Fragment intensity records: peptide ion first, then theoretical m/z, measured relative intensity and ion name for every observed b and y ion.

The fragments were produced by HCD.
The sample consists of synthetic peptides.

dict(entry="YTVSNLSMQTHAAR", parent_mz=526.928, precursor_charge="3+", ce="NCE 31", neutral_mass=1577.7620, peaks=[(175.119,11,"y1+"),(227.630,3,"y4++"),(246.156,12,"y2+"),(265.118,39,"b2+"),(278.154,2,"y5++"),(317.193,19,"y3+"),(342.183,3,"y6++"),(407.703,10,"y7++"),(451.219,36,"b4+"),(454.252,24,"y4+"),(507.761,29,"y9++"),(555.300,34,"y5+"),(564.783,24,"y10++"),(608.299,78,"y11++"),(657.833,39,"y12++"),(667.314,2,"b12++"),(683.358,43,"y6+"),(708.357,13,"y13++"),(814.399,43,"y7+"),(901.431,100,"y8+"),(1014.515,19,"y9+"),(1128.558,8,"y10+"),(1215.590,10,"y11+")])

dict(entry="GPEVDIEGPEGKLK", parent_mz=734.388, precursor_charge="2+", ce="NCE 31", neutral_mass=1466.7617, peaks=[(147.113,13,"y1+"),(155.081,34,"b2+"),(260.197,12,"y2+"),(284.124,86,"b3+"),(383.193,21,"b4+"),(388.292,1,"y3+"),(445.313,14,"y4+"),(498.219,27,"b5+"),(543.295,2,"y10++"),(574.356,1,"y5+"),(592.830,10,"y11++"),(611.304,14,"b6+"),(657.351,2,"y12++"),(671.409,20,"y6+"),(705.877,11,"y13++"),(728.430,79,"y7+"),(740.346,13,"b7+"),(797.368,3,"b8+"),(857.473,67,"y8+"),(970.557,40,"y9+"),(1023.463,3,"b10+"),(1085.584,100,"y10+"),(1184.652,35,"y11+"),(1208.579,4,"b12+"),(1313.695,13,"y12+"),(1321.663,7,"b13+")])

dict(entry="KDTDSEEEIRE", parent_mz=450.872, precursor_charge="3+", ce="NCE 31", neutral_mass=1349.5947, peaks=[(148.060,17,"y1+"),(209.126,2,"y3++"),(244.129,15,"b2+"),(304.162,61,"y2+"),(345.177,12,"b3+"),(417.246,99,"y3+"),(460.204,47,"b4+"),(546.288,100,"y4+"),(547.236,26,"b5+"),(675.331,74,"y5+"),(804.373,4,"y6+"),(805.321,8,"b7+"),(934.364,3,"b8+")])

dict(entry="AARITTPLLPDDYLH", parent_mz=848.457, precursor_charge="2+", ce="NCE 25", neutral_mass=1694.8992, peaks=[(156.077,100,"y1+"),(269.161,22,"y2+"),(299.183,4,"b3+"),(412.267,2,"b4+"),(432.224,14,"y3+"),(469.295,2,"b9++"),(513.314,5,"b5+"),(547.251,13,"y4+"),(614.362,15,"b6+"),(632.848,4,"b12++"),(662.278,1,"y5+"),(714.380,7,"b13++"),(759.331,71,"y6+"),(770.922,5,"b14++"),(777.420,3,"y13++"),(824.499,13,"b8+"),(872.415,10,"y7+"),(937.583,89,"b9+"),(1034.636,2,"b10+"),(1082.552,14,"y9+"),(1149.663,12,"b11+"),(1183.599,3,"y10+"),(1264.690,20,"b12+"),(1284.647,1,"y11+"),(1397.731,1,"y12+"),(1427.753,16,"b13+"),(1540.837,50,"b14+")])

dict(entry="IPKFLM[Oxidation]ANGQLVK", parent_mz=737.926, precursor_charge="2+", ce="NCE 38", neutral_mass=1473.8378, peaks=[(147.113,100,"y1+"),(211.144,17,"b2+"),(246.181,43,"y2+"),(339.239,15,"b3+"),(359.265,15,"y3+"),(486.307,28,"b4+"),(544.345,13,"y5+"),(632.858,11,"y11++"),(658.388,17,"y6+"),(681.384,16,"y12++"),(729.425,19,"y7+"),(876.461,17,"y8+"),(989.545,14,"y9+"),(1116.587,13,"b10+"),(1136.613,17,"y10+")])